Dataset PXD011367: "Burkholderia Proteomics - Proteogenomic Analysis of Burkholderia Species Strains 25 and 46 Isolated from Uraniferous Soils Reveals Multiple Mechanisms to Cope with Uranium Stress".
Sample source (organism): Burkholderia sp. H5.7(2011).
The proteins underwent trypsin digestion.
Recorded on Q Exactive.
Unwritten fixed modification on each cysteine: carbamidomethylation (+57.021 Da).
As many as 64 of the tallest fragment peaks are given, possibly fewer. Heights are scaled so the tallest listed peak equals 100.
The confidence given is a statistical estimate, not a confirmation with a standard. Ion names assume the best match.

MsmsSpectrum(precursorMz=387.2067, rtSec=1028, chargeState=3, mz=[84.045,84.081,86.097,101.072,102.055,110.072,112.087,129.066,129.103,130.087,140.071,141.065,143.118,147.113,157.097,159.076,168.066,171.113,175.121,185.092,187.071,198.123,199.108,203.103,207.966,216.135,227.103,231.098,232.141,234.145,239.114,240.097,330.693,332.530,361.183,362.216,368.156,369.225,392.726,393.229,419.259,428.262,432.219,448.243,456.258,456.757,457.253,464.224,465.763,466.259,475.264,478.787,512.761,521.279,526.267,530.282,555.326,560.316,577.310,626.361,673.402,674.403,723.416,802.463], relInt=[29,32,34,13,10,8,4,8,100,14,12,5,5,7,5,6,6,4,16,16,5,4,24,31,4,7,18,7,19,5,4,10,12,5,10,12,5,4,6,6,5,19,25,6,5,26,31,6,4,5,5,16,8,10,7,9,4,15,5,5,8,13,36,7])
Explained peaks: imm(L/I) (86.097), imm(K-NH3) (84.081), a2 (203.103), imm(E-H2O) (84.045), y4 (432.219), y2 (232.141), y1 (175.121), y5 (560.316), imm(Q) (101.072), y3 (361.183), imm(E) (102.055), y6 (673.402), b2 (231.098), y8-H2O 2+ (456.258), imm(R-NH3) (112.087)
Best candidate: TEQQLKAEGR [99%]
Modifications: none; Molecular formula: C47H82N16O18; Bonds covered: 7 of 9